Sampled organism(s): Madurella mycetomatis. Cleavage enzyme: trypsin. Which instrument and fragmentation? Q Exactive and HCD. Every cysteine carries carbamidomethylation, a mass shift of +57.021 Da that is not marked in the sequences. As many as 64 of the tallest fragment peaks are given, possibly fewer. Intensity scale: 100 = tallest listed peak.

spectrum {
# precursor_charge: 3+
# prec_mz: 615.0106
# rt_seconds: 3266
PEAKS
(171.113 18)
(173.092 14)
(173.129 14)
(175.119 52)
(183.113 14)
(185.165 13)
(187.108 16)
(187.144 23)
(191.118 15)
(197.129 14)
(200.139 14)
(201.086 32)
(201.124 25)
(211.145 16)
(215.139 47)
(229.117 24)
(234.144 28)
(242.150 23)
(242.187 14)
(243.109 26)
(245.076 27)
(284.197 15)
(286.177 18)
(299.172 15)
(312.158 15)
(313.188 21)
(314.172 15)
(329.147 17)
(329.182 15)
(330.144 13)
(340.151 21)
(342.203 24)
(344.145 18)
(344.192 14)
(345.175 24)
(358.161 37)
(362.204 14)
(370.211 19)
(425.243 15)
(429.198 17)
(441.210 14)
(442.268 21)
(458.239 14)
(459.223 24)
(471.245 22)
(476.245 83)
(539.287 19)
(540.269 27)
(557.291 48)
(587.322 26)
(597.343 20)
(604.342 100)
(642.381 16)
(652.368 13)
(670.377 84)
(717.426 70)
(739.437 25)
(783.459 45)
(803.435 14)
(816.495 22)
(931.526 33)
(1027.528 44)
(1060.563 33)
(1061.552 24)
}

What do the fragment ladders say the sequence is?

The 3+ precursor ion, m/z 615.0106, has neutral mass 1842.010 Da.

y ions read from the C-terminal end; the starting point is water plus a proton (19.018):
y2 234.144: +215.126 = a gap that could be K + S
y3 362.204: +128.060 = Q
y4 476.245: +114.041 = N
y5 604.342: +128.097 = K
y6 717.426: +113.084 = L/I
y7 816.495: +99.069 = V
y8 931.526: +115.031 = D
y9 1060.563: +129.037 = E
What remains between the final y ion and the whole peptide (MH+)? 782.45 = a gap, not read here

b series, N-terminal residue first, counted from a proton (1.007):
b2 200.139: +199.132 = a gap that could be A + K
b3 329.182: +129.043 = E
b4 442.268: +113.086 = L/I
b5 557.291: +115.023 = D
b6 670.377: +113.086 = L/I
b7 783.459: +113.082 = L/I
b9 1027.528: +244.069 = a gap that could be D + E, or M(+15.99) + P

The steps fix {199.132}ELDLLEDVLKNQ{215.126}, where a mass stands for residues that they leave open. L is written for L/I.

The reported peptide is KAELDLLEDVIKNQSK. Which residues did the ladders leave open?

199.132 = KA (calculated 199.132)
215.126 = SK (calculated 215.127)
The peptide's calculated mass is 1842.010 Da.

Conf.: 0.99
Matched peaks: 173.092 is y3-NH3 2+, 183.113 is b2-NH3, 200.139 is b2, 201.086 is int. AE, 201.124 is int. LD-CO, 229.117 is int. LD, 234.144 is y2, 242.187 is int. IK, 243.109 is int. NQ, 245.076 is int. ED, 312.158 is b3-NH3, 314.172 is int. AEL, 329.182 is b3, 330.144 is int. NQS, 340.151 is int. ELD-H2O, 342.203 is int. LDL, 344.145 is int. EDV, 344.192 is y3-H2O, 345.175 is y3-NH3, 358.161 is int. ELD, 362.204 is y3, 425.243 is b4-NH3, 429.198 is int. AELD, 442.268 is b4, 458.239 is y4-H2O, 459.223 is y4-NH3, 471.245 is int. ELDL, 476.245 is y4, 539.287 is b5-H2O, 540.269 is b5-NH3, 557.291 is b5, 587.322 is y10 2+, 604.342 is y5, 642.381 is a6, 652.368 is b6-H2O, 670.377 is b6, 717.426 is y6, 783.459 is b7, 816.495 is y7, 931.526 is y8, 1027.528 is b9, 1060.563 is y9